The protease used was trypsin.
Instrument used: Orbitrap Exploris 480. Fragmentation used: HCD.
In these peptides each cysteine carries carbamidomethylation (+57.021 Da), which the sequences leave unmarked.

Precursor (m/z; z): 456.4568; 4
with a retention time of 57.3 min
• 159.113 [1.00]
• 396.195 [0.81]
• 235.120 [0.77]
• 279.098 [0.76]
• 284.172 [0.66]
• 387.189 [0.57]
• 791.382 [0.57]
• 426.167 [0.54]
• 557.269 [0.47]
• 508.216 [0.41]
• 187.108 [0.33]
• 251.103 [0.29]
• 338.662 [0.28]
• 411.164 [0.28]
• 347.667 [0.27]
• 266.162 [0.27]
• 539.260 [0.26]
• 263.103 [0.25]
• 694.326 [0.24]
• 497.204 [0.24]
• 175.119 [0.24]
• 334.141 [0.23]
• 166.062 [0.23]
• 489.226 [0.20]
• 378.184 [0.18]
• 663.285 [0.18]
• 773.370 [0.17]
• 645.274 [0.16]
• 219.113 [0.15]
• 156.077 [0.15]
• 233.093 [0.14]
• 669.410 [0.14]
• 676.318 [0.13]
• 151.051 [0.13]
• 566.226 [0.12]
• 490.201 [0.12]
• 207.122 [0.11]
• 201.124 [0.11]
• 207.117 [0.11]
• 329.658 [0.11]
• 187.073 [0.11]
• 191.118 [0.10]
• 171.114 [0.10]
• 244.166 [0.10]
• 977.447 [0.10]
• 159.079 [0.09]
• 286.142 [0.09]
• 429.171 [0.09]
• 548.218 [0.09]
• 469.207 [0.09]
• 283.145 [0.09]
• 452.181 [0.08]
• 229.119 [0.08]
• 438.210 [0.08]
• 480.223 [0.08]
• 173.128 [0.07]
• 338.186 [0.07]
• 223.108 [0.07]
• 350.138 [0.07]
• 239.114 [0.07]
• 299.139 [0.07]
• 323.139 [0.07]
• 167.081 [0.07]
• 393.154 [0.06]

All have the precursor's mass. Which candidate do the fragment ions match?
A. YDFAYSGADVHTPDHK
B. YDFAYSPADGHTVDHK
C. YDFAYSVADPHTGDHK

Answer: C

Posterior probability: 0.99
Fragment ions: 159.113: SV-CO internal | 171.114: VA internal | 187.073: AD internal | 187.108: SV internal | 191.118: FA-CO internal | 219.113: FA internal | 235.120: PH internal | 239.114: HT internal | 251.103: a2 | 263.103: DF internal | 266.162: y2-H2O | 279.098: b2 | 284.172: y2 | 286.142: VAD internal | 334.141: DFA internal | 338.662: y6-H2O++ | 347.667: y6++ | 387.189: y7-H2O++ | 396.195: y7++ | 411.164: HTGD internal | 426.167: b3 | 438.210: y4-H2O | 469.207: a4 | 480.223: y9-H2O++ | 489.226: y9++ | 497.204: b4 | 508.216: PHTGD internal | 539.260: y5-H2O | 557.269: y5 | 645.274: PHTGDH internal | 676.318: y6-H2O | 694.326: y6 | 773.370: y7-H2O | 791.382: y7 | 977.447: y9